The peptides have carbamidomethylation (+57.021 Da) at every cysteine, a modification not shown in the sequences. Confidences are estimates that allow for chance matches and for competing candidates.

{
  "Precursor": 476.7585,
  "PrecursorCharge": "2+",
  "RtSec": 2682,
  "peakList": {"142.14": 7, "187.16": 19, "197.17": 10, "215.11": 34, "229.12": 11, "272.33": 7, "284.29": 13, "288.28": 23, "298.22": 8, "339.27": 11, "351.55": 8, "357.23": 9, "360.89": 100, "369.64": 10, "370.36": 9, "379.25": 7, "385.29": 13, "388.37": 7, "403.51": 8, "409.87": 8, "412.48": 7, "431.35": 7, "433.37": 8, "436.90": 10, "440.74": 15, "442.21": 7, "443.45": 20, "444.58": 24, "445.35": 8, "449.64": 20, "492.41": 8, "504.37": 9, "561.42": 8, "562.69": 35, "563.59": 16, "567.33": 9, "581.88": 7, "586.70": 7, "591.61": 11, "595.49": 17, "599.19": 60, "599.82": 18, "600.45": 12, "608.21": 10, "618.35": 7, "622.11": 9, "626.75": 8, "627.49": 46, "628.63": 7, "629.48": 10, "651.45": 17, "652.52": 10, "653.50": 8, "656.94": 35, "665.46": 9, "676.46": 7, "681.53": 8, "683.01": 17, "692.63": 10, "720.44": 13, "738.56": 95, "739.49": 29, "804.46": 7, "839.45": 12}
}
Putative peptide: LTSFTDLR
How sure: 99%
PTMs: none | Calculated mass: 951.5025 Da | Precursor error: -0.1 ppm | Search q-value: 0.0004 | Neutral mass: 951.502 Da | Order not shown by the fragments: L7-R8
Fragment annotation:
187.16 → a2
197.17 → b2-H2O
215.11 → b2
284.29 → b3-H2O
288.28 → y2
360.89 → y6-H2O++
385.29 → y3-H2O
403.51 → y3
431.35 → b4-H2O
504.37 → y4
651.45 → y5
665.46 → b6
720.44 → y6-H2O
738.56 → y6
739.49 → y6 M+1
839.45 → y7

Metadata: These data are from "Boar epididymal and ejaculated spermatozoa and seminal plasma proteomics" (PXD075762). The biological source of the sample is Sus scrofa domesticus. Conditions of this sample: strain: Pietrain; material: ejaculated spermatozoa; health: mature fertile; fraction: gel band 3; extract: SDS extraction, SDS-PAGE in-gel tryptic digest. The sample was digested using trypsin. The spectra come from LTQ Orbitrap Velos, and fragmentation was by CID. The fragment scans are low resolution (about ±0.5 m/z).